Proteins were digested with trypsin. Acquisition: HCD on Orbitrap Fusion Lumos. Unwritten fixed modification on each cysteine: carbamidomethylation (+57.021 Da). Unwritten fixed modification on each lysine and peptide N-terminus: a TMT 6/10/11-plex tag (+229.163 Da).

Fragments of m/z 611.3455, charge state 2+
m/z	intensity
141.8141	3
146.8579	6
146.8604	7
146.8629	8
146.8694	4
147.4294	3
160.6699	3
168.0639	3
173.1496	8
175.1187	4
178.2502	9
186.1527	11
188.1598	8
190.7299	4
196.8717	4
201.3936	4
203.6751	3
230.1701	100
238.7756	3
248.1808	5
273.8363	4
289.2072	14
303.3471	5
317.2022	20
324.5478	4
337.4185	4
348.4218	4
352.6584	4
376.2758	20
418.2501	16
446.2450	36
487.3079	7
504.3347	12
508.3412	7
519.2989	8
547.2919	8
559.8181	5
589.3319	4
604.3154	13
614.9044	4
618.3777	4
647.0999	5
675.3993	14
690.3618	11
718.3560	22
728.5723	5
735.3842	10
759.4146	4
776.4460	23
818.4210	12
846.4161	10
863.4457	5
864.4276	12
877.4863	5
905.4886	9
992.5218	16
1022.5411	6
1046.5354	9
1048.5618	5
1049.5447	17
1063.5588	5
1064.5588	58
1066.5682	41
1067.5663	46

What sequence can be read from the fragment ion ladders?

Precursor m/z 611.3455 at 2+ works out to 1220.676 Da neutral mass.

y ions: C-terminus first, starting mass water plus a proton (19.018):
y1 376.2758: +357.2580 = K(+229.16)
y2 504.3347: +128.0589 = Q
y3 618.3777: +114.0430 = N
y4 675.3993: +57.0216 = G
y5 776.4460: +101.0467 = T
y6 905.4886: +129.0426 = E
The whole peptide (MH+) lies 316.20 above the last y ion, matching S with the terminal +229.16

The b ions, taken from the N-terminus, build up from a proton (1.007):
b1 317.2022: +316.1949 = S with the terminal +229.16
b2 446.2450: +129.0428 = E
b3 547.2919: +101.0469 = T
b4 604.3154: +57.0235 = G
b5 718.3560: +114.0406 = N
b6 846.4161: +128.0601 = Q
Gap between the last b ion and the whole peptide (MH+, less water): 357.26 = K(+229.16)

Matched to SETGNQK, 1220.677 Da calc.

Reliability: confident
Marked peaks:
230.1701 → whole tag
446.2450 → b2
776.4460 → y5
718.3560 → b5
376.2758 → y1
317.2022 → b1
418.2501 → a2
675.3993 → y4
289.2072 → a1
604.3154 → b4
504.3347 → y2
818.4210 → a6
690.3618 → a5
846.4161 → b6
905.4886 → y6
547.2919 → b3
519.2989 → a3
487.3079 → y2-NH3
618.3777 → y3
759.4146 → y5-NH3